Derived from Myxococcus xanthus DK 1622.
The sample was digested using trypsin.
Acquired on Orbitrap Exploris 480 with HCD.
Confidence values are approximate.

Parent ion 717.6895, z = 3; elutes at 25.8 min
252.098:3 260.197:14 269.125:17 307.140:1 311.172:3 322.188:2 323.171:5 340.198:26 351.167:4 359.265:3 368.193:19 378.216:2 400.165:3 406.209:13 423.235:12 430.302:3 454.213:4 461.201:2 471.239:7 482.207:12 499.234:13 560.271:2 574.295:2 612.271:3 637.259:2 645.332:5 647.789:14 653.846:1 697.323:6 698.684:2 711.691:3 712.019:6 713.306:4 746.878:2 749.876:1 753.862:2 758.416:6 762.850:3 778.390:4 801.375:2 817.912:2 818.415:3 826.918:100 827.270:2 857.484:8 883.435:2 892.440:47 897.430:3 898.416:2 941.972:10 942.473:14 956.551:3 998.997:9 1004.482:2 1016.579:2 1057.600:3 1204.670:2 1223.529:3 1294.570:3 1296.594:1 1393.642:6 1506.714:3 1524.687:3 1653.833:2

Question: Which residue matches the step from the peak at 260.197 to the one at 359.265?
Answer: The gap amounts to 99.068; the matching residue is valine (V) at residue mass 99.068.

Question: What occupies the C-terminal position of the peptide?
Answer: Lysine, K.

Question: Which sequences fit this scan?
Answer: GPNVMPGYFGDREATEAVLK
Confidence: almost certain, 99%

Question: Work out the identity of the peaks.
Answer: [(252.098, "b3-NH3"), (260.197, "y2"), (269.125, "b3"), (311.172, "int PNV"), (322.188, "y6-NH3 2+"), (340.198, "a4"), (351.167, "b4-NH3"), (359.265, "y3"), (368.193, "b4"), (430.302, "y4"), (471.239, "a5"), (482.207, "b5-NH3"), (499.234, "b5"), (637.259, "int PGYFGD"), (698.684, "y19 3+"), (711.691, "p-H2O 3+"), (712.019, "p-NH3 3+"), (749.876, "y13 2+"), (778.390, "y14 2+"), (817.912, "y15-H2O 2+"), (818.415, "y15-H2O 2+ M+1"), (826.918, "y15 2+"), (883.435, "y16-H2O 2+"), (892.440, "y16 2+"), (941.972, "y17 2+"), (942.473, "y17 2+ M+1"), (998.997, "y18 2+"), (1016.579, "y9")]
Probably mixed in: TEFTVVLANAGANK, 2+, precursor 717.88. Ions: y6 574.295, y7 645.332, y8 758.416, y9 857.484, y10 956.551, y11 1057.600, y12 1204.670